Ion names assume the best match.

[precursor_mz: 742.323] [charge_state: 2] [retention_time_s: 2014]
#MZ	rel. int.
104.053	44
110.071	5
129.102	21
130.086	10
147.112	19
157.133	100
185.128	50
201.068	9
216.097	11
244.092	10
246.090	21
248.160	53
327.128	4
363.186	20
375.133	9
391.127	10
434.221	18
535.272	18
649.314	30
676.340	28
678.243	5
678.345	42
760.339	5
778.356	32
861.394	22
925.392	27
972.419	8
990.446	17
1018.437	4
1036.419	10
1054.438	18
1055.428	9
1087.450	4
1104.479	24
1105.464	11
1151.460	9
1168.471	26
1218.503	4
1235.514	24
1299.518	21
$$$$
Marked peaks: {"147.112": "y1", "248.160": "y2", "363.186": "y3", "434.221": "y4", "535.272": "y5", "649.314": "y6", "778.356": "y7", "925.392": "y8", "1054.438": "y9", "1168.471": "y10", "1299.518": "y11", "185.128": "b2", "129.102": "y1-18", "130.086": "y1-17", "760.339": "y7-18", "861.394": "y8-64", "1036.419": "y9-18", "1104.479": "y10-64", "1151.460": "y10-17", "1235.514": "y11-64", "157.133": "a2", "216.097": "int NT", "244.092": "int NE", "246.090": "int MN", "375.133": "int MNE", "391.127": "int NEM[Oxidation]", "104.053": "imm M"}
Interpretation: AIMNEM[Oxidation]ENTADTK
Chance of being right: 0.99
Modifications: oxidation on M6 | Bond coverage: 11 of 12 | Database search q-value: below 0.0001 | From protein: F-ATPase gamma subunit (MEDL_4040, A0A8S3PYB2) | Location: 93-105 | Organism: Mytilus edulis | Residues the ladder does not order: A1-I2

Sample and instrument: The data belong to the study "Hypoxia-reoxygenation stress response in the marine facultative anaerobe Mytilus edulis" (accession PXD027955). Source species: Mytilus edulis. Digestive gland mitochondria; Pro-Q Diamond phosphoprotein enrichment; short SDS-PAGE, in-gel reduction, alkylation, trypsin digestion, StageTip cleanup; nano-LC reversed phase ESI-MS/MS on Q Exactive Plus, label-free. Recorded for this sample: material: digestive gland mitochondria; extract: phosphoprotein enrichment; treatment: hypoxia-reoxygenation (10 min anoxia, 15 min reoxygenation). Proteolysis: trypsin.